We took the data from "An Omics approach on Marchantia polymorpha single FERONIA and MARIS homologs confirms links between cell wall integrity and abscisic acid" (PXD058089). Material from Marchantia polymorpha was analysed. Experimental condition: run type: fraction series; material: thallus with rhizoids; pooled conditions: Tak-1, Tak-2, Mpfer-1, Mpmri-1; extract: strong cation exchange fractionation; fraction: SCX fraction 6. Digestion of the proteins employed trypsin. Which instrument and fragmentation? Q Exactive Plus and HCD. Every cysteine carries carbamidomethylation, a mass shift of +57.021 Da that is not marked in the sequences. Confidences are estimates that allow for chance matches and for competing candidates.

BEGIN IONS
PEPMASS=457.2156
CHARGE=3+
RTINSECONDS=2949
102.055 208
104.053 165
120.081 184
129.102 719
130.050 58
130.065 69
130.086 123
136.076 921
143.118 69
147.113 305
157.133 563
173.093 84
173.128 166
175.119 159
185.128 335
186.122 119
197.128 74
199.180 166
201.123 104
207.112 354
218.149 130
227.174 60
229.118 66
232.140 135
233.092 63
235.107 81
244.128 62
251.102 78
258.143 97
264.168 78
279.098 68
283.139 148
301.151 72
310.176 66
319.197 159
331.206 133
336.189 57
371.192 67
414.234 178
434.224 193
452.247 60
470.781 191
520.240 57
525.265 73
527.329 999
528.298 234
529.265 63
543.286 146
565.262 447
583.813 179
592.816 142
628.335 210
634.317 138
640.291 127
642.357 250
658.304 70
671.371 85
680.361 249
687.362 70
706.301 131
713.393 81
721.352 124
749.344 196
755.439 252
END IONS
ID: DKEFEGVMDTAK
Assignment confidence: 0.99
Formula: C58H92N14O22S | Calculated mass: 1368.6231 Da | Mass error: +1.3 ppm | Explained intensity: 28% | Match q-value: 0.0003 | Precursor neutral mass: 1368.625 Da | Residues the ladder does not order: D1-K2, E3-F4
What each peak is: imm E 102.055, imm M 104.053, imm F 120.081, y(1)-H2O+ 129.102, y(1)-NH3+ 130.086, y(1)+ 147.113, y(2)-NH3+ 201.123, y(2)+ 218.149, b(2)+ 244.128, y(5)++ 283.139, y(3)+ 319.197, y(4)+ 434.224, b(4)+ 520.240, y(5)+ 565.262, b(6)+ 706.301, y(7)+ 721.352